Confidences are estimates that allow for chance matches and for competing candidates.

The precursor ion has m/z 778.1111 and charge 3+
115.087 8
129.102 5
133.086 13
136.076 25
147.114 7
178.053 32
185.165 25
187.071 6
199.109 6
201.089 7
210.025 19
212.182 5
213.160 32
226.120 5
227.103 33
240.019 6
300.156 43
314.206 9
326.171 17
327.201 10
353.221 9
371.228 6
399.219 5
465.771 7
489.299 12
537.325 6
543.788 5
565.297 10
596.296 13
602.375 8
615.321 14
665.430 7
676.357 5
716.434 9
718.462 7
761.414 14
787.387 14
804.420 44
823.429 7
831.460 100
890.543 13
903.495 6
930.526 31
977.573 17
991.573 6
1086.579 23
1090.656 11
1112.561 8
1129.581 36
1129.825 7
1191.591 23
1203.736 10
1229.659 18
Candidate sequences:
1. VLTPQKPVNLLPEVPSQTSR[Deamidated]K - likely
2. VLTPQKPVNLLPEVPSQ[Deamidated]TSRK - unlikely
Measured neutral mass: 2331.311 Da
Fragment assignments under the best match:
m/z 804.420: y7
m/z 1129.581: y10
m/z 213.160: b2
m/z 185.165: a2
m/z 977.573: b9
m/z 326.171: internal-PEV
m/z 787.387: y7-NH3
m/z 489.299: b9^2
m/z 1090.656: b10
m/z 327.201: internal-VNL
m/z 565.297: y10^2
m/z 1203.736: b11
m/z 314.206: b3
m/z 1112.561: y10-NH3
m/z 602.375: b11^2
m/z 147.114: y1
m/z 537.325: b10-NH3^2
m/z 903.495: y8
m/z 129.102: y1-H2O

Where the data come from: Proteins were proteolysed with trypsin. Mass spectrometer: Q Exactive. Fragmentation method: HCD.